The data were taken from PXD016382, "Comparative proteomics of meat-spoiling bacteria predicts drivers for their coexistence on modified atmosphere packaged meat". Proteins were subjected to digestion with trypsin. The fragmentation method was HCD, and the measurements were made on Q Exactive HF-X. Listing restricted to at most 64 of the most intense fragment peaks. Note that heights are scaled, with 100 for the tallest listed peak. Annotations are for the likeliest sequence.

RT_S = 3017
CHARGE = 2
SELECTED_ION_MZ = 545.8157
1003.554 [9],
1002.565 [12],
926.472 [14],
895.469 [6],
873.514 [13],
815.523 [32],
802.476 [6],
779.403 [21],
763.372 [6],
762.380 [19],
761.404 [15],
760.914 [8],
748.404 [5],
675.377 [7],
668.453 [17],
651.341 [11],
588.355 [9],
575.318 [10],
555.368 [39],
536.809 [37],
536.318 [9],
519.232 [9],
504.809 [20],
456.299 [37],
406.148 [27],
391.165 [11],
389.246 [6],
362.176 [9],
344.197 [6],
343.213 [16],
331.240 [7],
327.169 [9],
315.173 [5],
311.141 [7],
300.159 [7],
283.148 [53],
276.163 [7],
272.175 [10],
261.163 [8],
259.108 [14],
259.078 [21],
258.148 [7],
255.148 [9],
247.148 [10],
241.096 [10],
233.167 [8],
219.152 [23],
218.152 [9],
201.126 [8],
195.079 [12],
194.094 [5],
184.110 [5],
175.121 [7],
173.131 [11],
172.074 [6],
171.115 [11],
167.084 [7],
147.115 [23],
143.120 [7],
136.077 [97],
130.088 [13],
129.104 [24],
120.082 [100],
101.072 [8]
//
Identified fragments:
| m/z | ion |
|---|---|
| 175.121 | y1 +R |
| 272.175 | y2 +P |
| 343.213 | y3 +A |
| 456.299 | y4 +L |
| 555.368 | y5 +V |
| 668.453 | y6 +L |
| 815.523 | y7 +F |
| 255.148 | y2-NH3 |
| 259.078 | b2-NH3 |
| 406.148 | b3-NH3 |
| 519.232 | b4-NH3 |
| 101.072 | a1 |
| 536.809 | precursor-H2O 2+ |
| 120.082 | immonium F |
Matches:
* QM[+15.9949]FLVLAPR [99%]
PTMs: oxidation on M2 | Monoisotopic mass: 1089.6005 Da | Mass error: +15.0 ppm | Explained intensity: 36% | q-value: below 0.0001 | Neutral mass: 1089.617 Da | Stretches of unproven order: Q1-M2
Apparently also in the isolation window: YFQDFLEK (2+), giving y1 147.115, b2 311.141, y3 389.246, y4 536.318, y5 651.341, y6 779.403, y7 926.472